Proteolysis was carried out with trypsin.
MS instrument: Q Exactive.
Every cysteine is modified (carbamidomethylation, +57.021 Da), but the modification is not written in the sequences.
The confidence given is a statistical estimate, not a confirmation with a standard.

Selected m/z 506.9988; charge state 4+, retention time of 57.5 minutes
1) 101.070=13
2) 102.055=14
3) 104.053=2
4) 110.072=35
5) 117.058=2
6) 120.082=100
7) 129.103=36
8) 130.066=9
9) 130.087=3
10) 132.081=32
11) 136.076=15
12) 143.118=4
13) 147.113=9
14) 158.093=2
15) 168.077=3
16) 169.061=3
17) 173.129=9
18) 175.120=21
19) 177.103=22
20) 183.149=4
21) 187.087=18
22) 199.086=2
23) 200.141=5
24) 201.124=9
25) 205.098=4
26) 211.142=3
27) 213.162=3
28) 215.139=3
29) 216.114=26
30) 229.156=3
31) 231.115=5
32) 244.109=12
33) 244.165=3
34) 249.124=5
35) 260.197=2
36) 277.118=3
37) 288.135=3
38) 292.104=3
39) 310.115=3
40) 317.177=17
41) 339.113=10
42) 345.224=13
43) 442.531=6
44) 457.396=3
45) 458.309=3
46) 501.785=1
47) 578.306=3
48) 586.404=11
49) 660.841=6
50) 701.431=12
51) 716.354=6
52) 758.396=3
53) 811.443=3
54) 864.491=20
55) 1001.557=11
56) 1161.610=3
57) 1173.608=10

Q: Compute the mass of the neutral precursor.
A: It comes to 2023.966 Da, via (m/z − 1.00728) × 4.

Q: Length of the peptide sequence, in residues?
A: Peptide length = 17 residues.

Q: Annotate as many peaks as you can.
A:
  175.120 y1+
  345.224 y3+
  458.309 y4+
  586.404 y5+
  701.431 y6+
  864.491 y7+
  1001.557 y8+
  1173.608 y10+
  660.841 y11++
  244.109 b2+
  158.093 y1-NH3+
  578.306 y10-H2O++
  716.354 y12-H2O++
  216.114 a2+
  177.103 int(GF-CO)
  205.098 int(GF)
  249.124 int(FE-CO)
  277.118 int(FE)
  310.115 int(GDH)
  101.070 imm. Q
  102.055 imm. E
  110.072 imm. H
  120.082 imm. F
  136.076 imm. Y

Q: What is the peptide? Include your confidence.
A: GWQGFEFGDHYDKLGIR
Conf.: near certain